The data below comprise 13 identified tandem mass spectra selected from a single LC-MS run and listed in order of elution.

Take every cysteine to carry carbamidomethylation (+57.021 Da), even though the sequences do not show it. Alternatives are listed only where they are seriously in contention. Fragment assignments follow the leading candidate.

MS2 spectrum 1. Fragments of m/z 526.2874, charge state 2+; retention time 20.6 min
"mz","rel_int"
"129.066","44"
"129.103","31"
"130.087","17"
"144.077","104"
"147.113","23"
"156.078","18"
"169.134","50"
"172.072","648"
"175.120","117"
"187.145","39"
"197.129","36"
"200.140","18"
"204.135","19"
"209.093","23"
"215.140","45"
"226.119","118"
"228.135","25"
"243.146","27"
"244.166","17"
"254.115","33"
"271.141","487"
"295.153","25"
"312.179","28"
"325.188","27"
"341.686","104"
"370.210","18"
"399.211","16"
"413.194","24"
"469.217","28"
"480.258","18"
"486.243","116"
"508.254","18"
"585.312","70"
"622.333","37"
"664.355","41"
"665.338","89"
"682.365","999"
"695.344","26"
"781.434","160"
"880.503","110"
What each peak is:
175.12 → y1
312.18 → y2
399.21 → y3
486.24 → y4
585.31 → y5
682.37 → y6
341.69 → y6++
781.43 → y7
880.50 → y8
172.07 → b1
271.14 → b2
370.21 → b3
295.15 → y2-NH3
469.22 → y4-NH3
664.36 → y6-H2O
665.34 → y6-NH3
254.12 → b2-NH3
144.08 → a1
243.15 → a2
169.13 → internal VP-CO
197.13 → internal VP
508.25 → internal PVSSH
Candidate sequences:
1) (carb)-QVVPVSSHR	almost certain
Elemental formula: C44H74N16O14
Mass error: +3.0 ppm
From protein: Nuclear pore membrane glycoprotein 210 (NUP210, Q8TEM1)
Location: 775-783
Species: Homo sapiens

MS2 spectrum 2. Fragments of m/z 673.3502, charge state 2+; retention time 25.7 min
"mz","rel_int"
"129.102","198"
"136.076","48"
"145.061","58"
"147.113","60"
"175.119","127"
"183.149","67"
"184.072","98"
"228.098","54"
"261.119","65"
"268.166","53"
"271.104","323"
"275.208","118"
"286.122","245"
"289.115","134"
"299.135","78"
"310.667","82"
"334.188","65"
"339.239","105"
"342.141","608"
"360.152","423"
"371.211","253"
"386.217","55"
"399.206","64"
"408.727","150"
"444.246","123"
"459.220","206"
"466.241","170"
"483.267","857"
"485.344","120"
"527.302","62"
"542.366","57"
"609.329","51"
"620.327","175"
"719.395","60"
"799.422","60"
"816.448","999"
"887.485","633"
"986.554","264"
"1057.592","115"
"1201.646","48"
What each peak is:
175.12 → y1
386.22 → y3
483.27 → y4
620.33 → y5
719.40 → y6
816.45 → y7
408.73 → y7++
887.49 → y8
444.25 → y8++
986.55 → y9
1057.59 → y10
1201.65 → y12
145.06 → b1
289.12 → b3
360.15 → b4
459.22 → b5
466.24 → y4-NH3
799.42 → y7-NH3
184.07 → b2-H2O
271.10 → b3-H2O
342.14 → b4-H2O
261.12 → a3
268.17 → internal VAP
334.19 → internal PVH
Candidate sequences:
1) (carb)-TGSAVAPVHPPNR	almost certain
Elemental formula: C57H92N20O18
Mass error: -3.0 ppm
From protein: Proline-, glutamic acid- and leucine-rich protein 1 (PELP1, Q8IZL8)
Location: 49-61
Species: Homo sapiens

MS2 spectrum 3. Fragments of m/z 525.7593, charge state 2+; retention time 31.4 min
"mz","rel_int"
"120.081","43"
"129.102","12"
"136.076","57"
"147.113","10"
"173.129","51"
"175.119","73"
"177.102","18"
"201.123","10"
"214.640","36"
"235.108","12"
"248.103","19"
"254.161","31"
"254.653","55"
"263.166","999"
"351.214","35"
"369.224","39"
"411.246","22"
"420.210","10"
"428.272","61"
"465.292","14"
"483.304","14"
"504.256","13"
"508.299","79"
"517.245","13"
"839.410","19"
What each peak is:
175.12 → y1
428.27 → y3
263.17 → y4++
248.10 → b2
411.25 → y3-NH3
508.30 → y4-NH3
254.65 → y4-NH3++
517.25 → precursor-NH3++
254.16 → internal PR
351.21 → internal PPR
120.08 → Imm-F
136.08 → Imm-Y
Candidate sequences:
1) (carb)-GFYDPPRR	almost certain
Elemental formula: C47H67N15O13
Mass error: -0.2 ppm
From protein: Heterogeneous nuclear ribonucleoprotein H3 (HNRNPH3, P31942)
Location: 98-105
Species: Homo sapiens

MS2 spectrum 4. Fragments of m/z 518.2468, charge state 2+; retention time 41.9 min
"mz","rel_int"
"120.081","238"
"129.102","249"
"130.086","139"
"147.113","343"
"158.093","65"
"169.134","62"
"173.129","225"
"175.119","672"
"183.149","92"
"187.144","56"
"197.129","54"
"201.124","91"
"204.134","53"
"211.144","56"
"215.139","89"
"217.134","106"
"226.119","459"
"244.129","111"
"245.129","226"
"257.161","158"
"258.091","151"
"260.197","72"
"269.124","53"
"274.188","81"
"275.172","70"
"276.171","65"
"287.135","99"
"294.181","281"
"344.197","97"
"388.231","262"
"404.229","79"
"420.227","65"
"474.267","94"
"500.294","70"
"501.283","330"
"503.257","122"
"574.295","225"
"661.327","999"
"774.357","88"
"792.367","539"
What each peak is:
175.12 → y1
274.19 → y2
388.23 → y3
503.26 → y4
574.30 → y5
661.33 → y6
792.37 → y7
244.13 → b2
158.09 → y1-NH3
257.16 → y2-NH3
774.36 → y7-H2O
226.12 → b2-H2O
Candidate sequences:
1) (carb)-SLMSADNVR	almost certain
Elemental formula: C40H70N14O16S
Mass error: -2.4 ppm
From protein: ATP-dependent RNA helicase DHX15 (DHX15, O43143)
Location: 653-661
Species: Homo sapiens

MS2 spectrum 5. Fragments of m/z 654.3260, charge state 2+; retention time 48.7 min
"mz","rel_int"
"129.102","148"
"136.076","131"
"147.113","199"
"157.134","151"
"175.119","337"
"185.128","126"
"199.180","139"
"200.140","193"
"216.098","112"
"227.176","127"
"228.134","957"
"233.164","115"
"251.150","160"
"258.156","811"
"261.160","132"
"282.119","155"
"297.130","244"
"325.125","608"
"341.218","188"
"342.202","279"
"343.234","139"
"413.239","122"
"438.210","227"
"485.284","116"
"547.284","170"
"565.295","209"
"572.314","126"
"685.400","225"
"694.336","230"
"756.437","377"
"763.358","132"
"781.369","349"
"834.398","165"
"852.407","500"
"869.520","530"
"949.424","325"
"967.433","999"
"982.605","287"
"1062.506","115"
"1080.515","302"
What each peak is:
175.12 → y1
565.30 → y5
694.34 → y6
781.37 → y7
852.41 → y8
967.43 → y9
1080.52 → y10
228.13 → b2
341.22 → b3
258.16 → y2-H2O
547.28 → y5-H2O
763.36 → y7-H2O
834.40 → y8-H2O
949.42 → y9-H2O
1062.51 → y10-H2O
200.14 → a2
199.18 → internal LL-CO
227.18 → internal LL
342.20 → internal LLD
413.24 → internal LLDA
Candidate sequences:
1) (carb)-ALLDASETTSTR	almost certain
Elemental formula: C52H90N16O23
Mass error: +0.7 ppm
From protein: E3 ubiquitin/ISG15 ligase TRIM25 (TRIM25, Q14258)
Location: 250-261
Species: Homo sapiens

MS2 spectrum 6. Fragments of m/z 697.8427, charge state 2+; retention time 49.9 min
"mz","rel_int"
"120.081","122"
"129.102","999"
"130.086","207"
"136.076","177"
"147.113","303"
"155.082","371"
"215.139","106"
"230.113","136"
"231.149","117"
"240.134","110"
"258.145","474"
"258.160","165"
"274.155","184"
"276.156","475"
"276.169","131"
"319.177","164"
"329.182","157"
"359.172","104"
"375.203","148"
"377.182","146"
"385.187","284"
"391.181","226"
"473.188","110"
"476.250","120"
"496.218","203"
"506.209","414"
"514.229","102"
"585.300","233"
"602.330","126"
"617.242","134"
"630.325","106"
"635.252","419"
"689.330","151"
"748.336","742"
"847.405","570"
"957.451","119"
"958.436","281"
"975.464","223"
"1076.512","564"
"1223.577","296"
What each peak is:
147.11 → y1
276.16 → y2
391.18 → y3
506.21 → y4
635.25 → y5
748.34 → y6
847.41 → y7
975.46 → y8
1076.51 → y9
1223.58 → y10
319.18 → b2
129.10 → y1-H2O
130.09 → y1-NH3
258.15 → y2-H2O
617.24 → y5-H2O
957.45 → y8-H2O
958.44 → y8-NH3
630.33 → b5-NH3
689.33 → precursor-NH3++
230.11 → internal TQ
329.18 → internal TQV
359.17 → internal FTQ-H2O
377.18 → internal FTQ
473.19 → internal LEDD
476.25 → internal FTQV
120.08 → Imm-F
Candidate sequences:
1) (carb)-KFTQVLEDDEK	almost certain
Elemental formula: C60H95N15O23
Mass error: -1.2 ppm
From protein: Sister chromatid cohesion protein PDS5 homolog B (PDS5B, Q9NTI5)
Location: 548-558
Species: Homo sapiens

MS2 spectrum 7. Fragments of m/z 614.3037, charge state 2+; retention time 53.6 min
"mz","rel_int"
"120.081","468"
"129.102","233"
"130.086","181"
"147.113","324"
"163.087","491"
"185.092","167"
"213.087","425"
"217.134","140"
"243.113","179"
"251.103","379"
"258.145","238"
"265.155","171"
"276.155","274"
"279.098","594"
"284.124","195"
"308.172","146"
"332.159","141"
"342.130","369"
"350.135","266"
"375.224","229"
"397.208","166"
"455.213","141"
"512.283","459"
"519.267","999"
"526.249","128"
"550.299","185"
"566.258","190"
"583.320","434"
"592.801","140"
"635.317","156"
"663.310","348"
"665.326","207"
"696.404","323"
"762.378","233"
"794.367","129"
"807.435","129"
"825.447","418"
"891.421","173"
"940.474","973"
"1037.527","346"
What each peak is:
147.11 → y1
276.16 → y2
375.22 → y3
512.28 → y4
583.32 → y5
696.40 → y6
825.45 → y7
940.47 → y8
1037.53 → y9
519.27 → y9++
129.10 → y1-H2O
130.09 → y1-NH3
258.15 → y2-H2O
807.44 → y7-H2O
163.09 → a1
185.09 → internal PD-CO
213.09 → internal PD
308.17 → internal AHV
342.13 → internal PDE
455.21 → internal PDEL
526.25 → internal PDELA
663.31 → internal PDELAH
120.08 → Imm-F
Candidate sequences:
1) (carb)-FPDELAHVEK	almost certain
Elemental formula: C55H82N14O18
Mass error: -0.2 ppm
From protein: Protein diaphanous homolog 1 (DIAPH1, O60610)
Location: 1037-1046
Species: Homo sapiens

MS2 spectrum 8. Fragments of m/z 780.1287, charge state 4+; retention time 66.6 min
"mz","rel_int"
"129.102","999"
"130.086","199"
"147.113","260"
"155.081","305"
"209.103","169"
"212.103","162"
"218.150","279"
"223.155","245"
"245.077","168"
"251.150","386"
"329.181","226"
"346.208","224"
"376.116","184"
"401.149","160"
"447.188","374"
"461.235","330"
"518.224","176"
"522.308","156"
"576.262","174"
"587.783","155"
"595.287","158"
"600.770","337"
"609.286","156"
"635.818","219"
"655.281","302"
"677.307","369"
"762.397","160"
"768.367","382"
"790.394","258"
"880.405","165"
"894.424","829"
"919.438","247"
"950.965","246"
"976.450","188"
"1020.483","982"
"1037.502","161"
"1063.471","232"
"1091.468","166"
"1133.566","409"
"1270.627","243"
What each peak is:
147.11 → y1
218.15 → y2
346.21 → y3
461.24 → y4
576.26 → y5
677.31 → y6
790.39 → y7
919.44 → y8
1020.48 → y9
1133.57 → y10
1270.63 → y11
635.82 → y11++
894.42 → y16++
950.97 → y17++
609.29 → b10++
129.10 → y1-H2O
130.09 → y1-NH3
329.18 → y3-NH3
401.15 → b3-NH3
1063.47 → b9-NH3
600.77 → b10-NH3++
880.41 → b15-NH3++
209.10 → internal AH
223.16 → internal LH-CO
245.08 → internal DE
251.15 → internal LH
376.12 → internal MDE
447.19 → internal PSFD
518.22 → internal PSFDA
655.28 → internal PSFDAH
Candidate sequences:
1) (carb)-KMDEYVASLHLPSFDAHLTELTDDQAK	almost certain
Elemental formula: C136H209N35O47S
Mass error: +3.1 ppm
From protein: S-adenosylhomocysteine hydrolase-like protein 1 (AHCYL1, O43865)
Location: 487-513
Species: Homo sapiens

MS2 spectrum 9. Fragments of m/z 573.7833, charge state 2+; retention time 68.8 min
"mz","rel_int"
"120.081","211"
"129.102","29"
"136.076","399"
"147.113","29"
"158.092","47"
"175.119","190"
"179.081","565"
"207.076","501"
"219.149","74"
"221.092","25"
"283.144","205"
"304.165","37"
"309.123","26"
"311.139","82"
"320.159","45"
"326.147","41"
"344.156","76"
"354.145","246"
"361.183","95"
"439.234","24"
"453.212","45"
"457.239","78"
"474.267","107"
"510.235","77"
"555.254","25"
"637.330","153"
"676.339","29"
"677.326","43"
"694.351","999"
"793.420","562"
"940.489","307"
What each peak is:
175.12 → y1
361.18 → y3
474.27 → y4
637.33 → y5
694.35 → y6
793.42 → y7
940.49 → y8
207.08 → b1
354.15 → b2
453.21 → b3
510.24 → b4
158.09 → y1-NH3
344.16 → y3-NH3
457.24 → y4-NH3
676.34 → y6-H2O
677.33 → y6-NH3
179.08 → a1
326.15 → a2
221.09 → internal GY
304.17 → internal FVG
320.16 → internal VGY
120.08 → Imm-F
136.08 → Imm-Y
Candidate sequences:
1) (carb)-YFVGYLGER	almost certain
Elemental formula: C54H75N13O15
Mass error: +1.3 ppm
From protein: Arachidonate 5-lipoxygenase-activating protein (ALOX5AP, P20292)
Location: 97-105
Species: Homo sapiens

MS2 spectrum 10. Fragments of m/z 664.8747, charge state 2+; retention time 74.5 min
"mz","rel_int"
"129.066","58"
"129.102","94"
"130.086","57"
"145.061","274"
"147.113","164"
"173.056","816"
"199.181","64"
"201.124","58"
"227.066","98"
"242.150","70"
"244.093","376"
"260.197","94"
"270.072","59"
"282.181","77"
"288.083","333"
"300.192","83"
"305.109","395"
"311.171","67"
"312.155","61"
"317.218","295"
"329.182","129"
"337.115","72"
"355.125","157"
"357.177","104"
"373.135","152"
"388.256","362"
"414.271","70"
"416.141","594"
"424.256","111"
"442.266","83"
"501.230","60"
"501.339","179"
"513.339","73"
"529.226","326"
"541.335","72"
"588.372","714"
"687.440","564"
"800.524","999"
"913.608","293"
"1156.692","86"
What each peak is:
147.11 → y1
260.20 → y2
317.22 → y3
388.26 → y4
501.34 → y5
588.37 → y6
687.44 → y7
800.52 → y8
913.61 → y9
1156.69 → y11
173.06 → b1
288.08 → b2
416.14 → b3
529.23 → b4
129.10 → y1-H2O
130.09 → y1-NH3
300.19 → y3-NH3
270.07 → b2-H2O
145.06 → a1
501.23 → a4
129.07 → internal AG
201.12 → internal SL
242.15 → internal QI
244.09 → internal DQ
329.18 → internal SLAG
357.18 → internal DQI
Candidate sequences:
1) (carb)-EDQILVSLAGLK	almost certain
Elemental formula: C58H101N15O20
Mass error: +0.1 ppm
From protein: TBC1 domain family member 5 (TBC1D5, Q92609)
Location: 632-643
Species: Homo sapiens

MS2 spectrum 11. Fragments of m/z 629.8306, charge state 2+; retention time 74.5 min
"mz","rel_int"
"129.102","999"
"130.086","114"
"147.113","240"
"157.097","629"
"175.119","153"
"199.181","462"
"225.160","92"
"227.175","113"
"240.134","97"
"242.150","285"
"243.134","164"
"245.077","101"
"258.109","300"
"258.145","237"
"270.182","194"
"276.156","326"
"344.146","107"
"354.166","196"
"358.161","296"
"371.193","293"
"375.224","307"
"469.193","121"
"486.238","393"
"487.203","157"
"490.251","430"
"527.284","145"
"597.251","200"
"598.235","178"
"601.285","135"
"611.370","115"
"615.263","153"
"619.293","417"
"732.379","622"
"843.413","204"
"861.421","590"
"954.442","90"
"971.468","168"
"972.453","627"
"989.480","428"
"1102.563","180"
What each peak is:
147.11 → y1
276.16 → y2
375.22 → y3
490.25 → y4
619.29 → y5
732.38 → y6
861.42 → y7
989.48 → y8
1102.56 → y9
157.10 → b1
270.18 → b2
527.28 → b4
130.09 → y1-NH3
258.15 → y2-H2O
601.29 → y5-H2O
843.41 → y7-H2O
971.47 → y8-H2O
972.45 → y8-NH3
486.24 → y8-H2O++
129.10 → a1
242.15 → internal IQ
243.13 → internal EL
245.08 → internal ED
258.11 → internal QE
344.15 → internal EDV
358.16 → internal LED
371.19 → internal IQE
487.20 → internal ELED
Candidate sequences:
1) (carb)-LIQELEDVEK	almost certain
Elemental formula: C54H91N13O21
Mass error: +1.1 ppm
From protein: Beclin-1 (BECN1, Q14457)
Location: 194-203
Species: Homo sapiens

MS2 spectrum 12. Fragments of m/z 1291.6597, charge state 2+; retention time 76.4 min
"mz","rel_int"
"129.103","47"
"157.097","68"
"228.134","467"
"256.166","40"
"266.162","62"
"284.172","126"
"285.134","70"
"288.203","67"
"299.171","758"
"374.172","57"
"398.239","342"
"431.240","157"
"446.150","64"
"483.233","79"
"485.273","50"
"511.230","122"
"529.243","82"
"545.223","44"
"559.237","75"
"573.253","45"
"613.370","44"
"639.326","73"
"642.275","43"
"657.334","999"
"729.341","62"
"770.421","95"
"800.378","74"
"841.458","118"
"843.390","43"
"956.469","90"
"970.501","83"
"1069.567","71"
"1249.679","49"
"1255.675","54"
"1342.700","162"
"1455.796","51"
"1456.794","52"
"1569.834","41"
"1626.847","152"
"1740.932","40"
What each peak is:
284.17 → y2
431.24 → y3
657.33 → y5
770.42 → y6
841.46 → y7
970.50 → y8
1069.57 → y9
1255.68 → y11
1342.70 → y12
1455.80 → y13
1569.83 → y14
1626.85 → y15
157.10 → b1
228.13 → b2
299.17 → b3
398.24 → b4
485.27 → b5
729.34 → b7
843.39 → b8
956.47 → b9
266.16 → y2-H2O
639.33 → y5-H2O
129.10 → a1
285.13 → internal FH
374.17 → internal PEF
446.15 → internal SDEN
511.23 → internal PEFH
1456.79 → y13 M+1
Candidate sequences:
1) (carb)-LAAVSDENIGNISSVVEAIPEFHK	almost certain
Elemental formula: C113H180N30O39
Mass error: +0.9 ppm
From protein: Rho family-interacting cell polarization regulator 2 (RIPOR2, Q9Y4F9)
Location: 786-809
Species: Homo sapiens

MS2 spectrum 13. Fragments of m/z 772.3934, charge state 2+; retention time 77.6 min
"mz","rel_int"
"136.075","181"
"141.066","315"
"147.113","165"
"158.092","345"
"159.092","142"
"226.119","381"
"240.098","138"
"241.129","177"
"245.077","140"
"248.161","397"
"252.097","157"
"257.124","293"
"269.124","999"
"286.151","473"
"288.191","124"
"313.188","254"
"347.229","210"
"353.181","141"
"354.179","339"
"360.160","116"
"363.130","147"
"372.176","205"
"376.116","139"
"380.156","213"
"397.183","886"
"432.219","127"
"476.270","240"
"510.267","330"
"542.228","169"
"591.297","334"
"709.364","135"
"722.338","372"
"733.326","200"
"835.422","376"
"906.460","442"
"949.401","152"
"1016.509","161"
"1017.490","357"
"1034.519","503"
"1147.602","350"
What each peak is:
147.11 → y1
248.16 → y2
347.23 → y3
476.27 → y4
591.30 → y5
722.34 → y6
835.42 → y7
906.46 → y8
1034.52 → y9
1147.60 → y10
141.07 → b1
269.12 → b2
397.18 → b3
510.27 → b4
709.36 → b6
1016.51 → y9-H2O
1017.49 → y9-NH3
252.10 → b2-NH3
380.16 → b3-NH3
241.13 → a2
245.08 → internal DE
257.12 → internal QQ
313.19 → internal IQA
360.16 → internal LMD
376.12 → internal MDE
Candidate sequences:
1) (carb)-PQQIQALMDEVTK	almost certain
Elemental formula: C65H110N18O23S
Mass error: +0.7 ppm
From protein: Methionine--tRNA ligase, cytoplasmic (MARS1, P56192)
Location: 839-851
Species: Homo sapiens

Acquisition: The material is from Homo sapiens. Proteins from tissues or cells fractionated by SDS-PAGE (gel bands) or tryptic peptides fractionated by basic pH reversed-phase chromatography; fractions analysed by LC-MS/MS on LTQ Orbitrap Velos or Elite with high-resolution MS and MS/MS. Sample conditions: clinical group: histologically normal; time: adult; material: CD4+ T cells; extract: basic reversed-phase peptide fractionation; method: basic reversed-phase fractionation, LTQ Orbitrap Elite; fraction: 19. Enzyme: trypsin. Fragmentation was carried out by HCD.